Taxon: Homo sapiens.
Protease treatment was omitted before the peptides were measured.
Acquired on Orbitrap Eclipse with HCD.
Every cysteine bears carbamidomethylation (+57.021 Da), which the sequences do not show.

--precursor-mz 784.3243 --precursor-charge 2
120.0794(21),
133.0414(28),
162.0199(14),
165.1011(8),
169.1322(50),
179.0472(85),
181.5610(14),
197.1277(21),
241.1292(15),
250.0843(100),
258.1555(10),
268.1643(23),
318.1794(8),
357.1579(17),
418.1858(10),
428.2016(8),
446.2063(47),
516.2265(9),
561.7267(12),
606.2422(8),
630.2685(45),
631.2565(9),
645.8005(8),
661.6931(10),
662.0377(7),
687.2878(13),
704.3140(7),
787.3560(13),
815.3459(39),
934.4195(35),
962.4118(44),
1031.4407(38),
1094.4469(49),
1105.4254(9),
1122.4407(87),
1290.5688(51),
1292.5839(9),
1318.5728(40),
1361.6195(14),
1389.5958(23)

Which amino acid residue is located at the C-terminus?
It is cysteine (C).

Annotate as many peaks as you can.
y1 +C (179.05), y2 +A (250.08), y4 +PV (446.21), y5 +C (606.24), b2 +TR (258.16), b3 +C (418.19), b5 +PD (630.27), b6 +G (687.29), b7 +Q (815.35), b8 +F (962.41), b9 +C (1122.44), b9^2+ (561.73), b11 +PV (1318.57), b12 +A (1389.60), b2-NH3 (241.13), b9-NH3 (1105.43), a7 (787.36), a8 (934.42), a9 (1094.45), a11 (1290.57), int(PV-CO) (169.13), int(PV) (197.13), int(PVA) (268.16), int(CPV) (357.16), Imm-F (120.08), Imm-C(cam) (133.04)

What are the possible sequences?
TRCPDGQFCPVAC
Match probability: 99%
Runners-up: none close

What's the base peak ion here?
m/z 250.0843 is assigned as y2, that is, the last 2 residues (AC), charge 1+.

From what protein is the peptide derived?
Progranulin (GRN, P28799), residues 18 to 30.

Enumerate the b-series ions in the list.
b2, b3, b5, b6, b7, b8, b9, b11 and b12.